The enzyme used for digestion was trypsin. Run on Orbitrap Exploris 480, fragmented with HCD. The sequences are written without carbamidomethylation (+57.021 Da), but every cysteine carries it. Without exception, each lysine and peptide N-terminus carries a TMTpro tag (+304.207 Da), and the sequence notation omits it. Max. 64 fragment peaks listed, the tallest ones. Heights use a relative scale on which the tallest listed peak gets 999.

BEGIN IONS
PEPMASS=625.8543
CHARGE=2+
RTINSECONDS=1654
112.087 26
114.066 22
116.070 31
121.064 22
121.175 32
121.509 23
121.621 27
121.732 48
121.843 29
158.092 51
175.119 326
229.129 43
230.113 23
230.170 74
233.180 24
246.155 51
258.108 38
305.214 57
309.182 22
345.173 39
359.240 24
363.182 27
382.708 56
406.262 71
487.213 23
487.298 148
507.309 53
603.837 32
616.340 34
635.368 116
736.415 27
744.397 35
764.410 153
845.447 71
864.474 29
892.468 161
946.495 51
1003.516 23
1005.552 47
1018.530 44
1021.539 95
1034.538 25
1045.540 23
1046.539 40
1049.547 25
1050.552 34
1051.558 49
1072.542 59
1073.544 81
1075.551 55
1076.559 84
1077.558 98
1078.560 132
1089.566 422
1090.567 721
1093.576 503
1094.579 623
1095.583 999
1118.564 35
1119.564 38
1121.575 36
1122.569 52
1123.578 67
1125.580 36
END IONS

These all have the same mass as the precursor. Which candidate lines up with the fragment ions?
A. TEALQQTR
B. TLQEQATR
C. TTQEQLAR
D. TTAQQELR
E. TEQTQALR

Result: C, TTQEQLAR. Number of matched b and y ions: 3 for A, 3 for B, 13 for C, 5 for D and 7 for E.

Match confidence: near certain, 99%
Marked peaks:
175.12  y1
246.16  y2
359.24  y3
487.30  y4
616.34  y5
744.40  y6
845.45  y7
406.26  b1
507.31  b2
635.37  b3
764.41  b4
892.47  b5
1005.55  b6
158.09  y1-NH3
229.13  y2-NH3
736.42  a4
864.47  a5
487.21  internal-TQEQ
112.09  immonium R-NH3
305.21  tag ion